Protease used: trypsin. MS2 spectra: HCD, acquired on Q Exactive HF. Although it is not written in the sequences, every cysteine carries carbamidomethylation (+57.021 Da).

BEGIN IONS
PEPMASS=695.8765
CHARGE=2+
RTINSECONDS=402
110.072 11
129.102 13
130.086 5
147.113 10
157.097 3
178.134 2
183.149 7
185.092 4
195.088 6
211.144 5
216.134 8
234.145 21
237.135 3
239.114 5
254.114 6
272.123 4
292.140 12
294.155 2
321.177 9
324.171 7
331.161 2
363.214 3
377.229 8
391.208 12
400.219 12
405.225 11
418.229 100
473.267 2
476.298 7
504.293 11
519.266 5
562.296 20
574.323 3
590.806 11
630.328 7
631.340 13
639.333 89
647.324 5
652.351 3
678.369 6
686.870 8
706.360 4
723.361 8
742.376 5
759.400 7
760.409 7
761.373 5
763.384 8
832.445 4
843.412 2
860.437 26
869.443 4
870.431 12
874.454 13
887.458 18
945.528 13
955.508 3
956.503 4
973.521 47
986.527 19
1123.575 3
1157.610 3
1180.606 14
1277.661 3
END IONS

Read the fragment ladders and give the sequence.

Precursor at m/z 695.8765 and 2+, hence neutral mass 1389.738 Da.

y series from the C-terminal end, starting value H2O + H+ (19.018):
y1 147.113: +128.095 = K
y2 234.145: +87.032 = S
y3 321.177: +87.032 = S
y4 418.229: +97.052 = P
y? 574.323: +156.094 = a gap (could be R, or G + V, in either order)
y? 631.340: +57.017 = G
y? 759.400: +128.060 = Q
y? 887.458: +128.058 = Q
y? 986.527: +99.069 = V
y? 1123.575: +137.048 = H
y? 1180.606: +57.031 = G
y? 1277.661: +97.055 = P
What is left from the last y ion to MH+: 113.08 = L/I

b-ion series, N-terminus onward, starting at 1.007 (a proton):
b2 211.144: +210.137 = a gap (could be L/I + P, in either order)
b4 405.225: +194.081 = a gap (could be G + H, in either order)
b5 504.293: +99.068 = V
b7 760.409: +256.116 = a mass that would fit Q + Q
b? 874.454: +114.045 = a mass that would fit N, or G + G
b? 973.521: +99.067 = V
b? 1157.610: +184.089 = a gap (could be P + S, in either order)
From the final b ion to the whole peptide (MH+ minus water): 215.13 = a gap (could be K + S, in either order)

Given the precursor mass, the b ion at 874.454 and the y ion at 574.323 break bonds that are 57.02 apart: G

The matching sequence is IPGHVQQGGVPSSK, which has a calculated mass of 1389.736 Da. The steps do not tell L from I, so the letters chosen there are not shown by the ladders.

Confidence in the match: 99%
Ions assigned:
  110.072 imm. H
  129.102 y1-18
  130.086 y1-17
  147.113 y1
  157.097 GV internal
  183.149 a2
  185.092 PS internal
  195.088 GH internal
  211.144 b2
  216.134 y2-18
  234.145 y2
  237.135 HV internal
  254.114 PSS-18 internal
  272.123 PSS internal
  292.140 PGH internal
  294.155 GHV internal
  321.177 y3
  377.229 a4
  391.208 PGHV internal
  400.219 y4-18
  405.225 b4
  418.229 y4
  476.298 a5
  504.293 b5
  519.266 PGHVQ internal
  562.296 y11^2
  574.323 y6
  590.806 y12^2
  630.328 y13-18^2
  631.340 y7
  639.333 y13^2
  647.324 PGHVQQ internal
  686.870 prec-18^2
  742.376 y8-17
  759.400 y8
  760.409 b7
  869.443 y9-18
  870.431 y9-17
  874.454 b9
  887.458 y9
  945.528 a10
  955.508 b10-18
  956.503 b10-17
  973.521 b10
  986.527 y10
  1123.575 y11
  1157.610 b12
  1180.606 y12
  1277.661 y13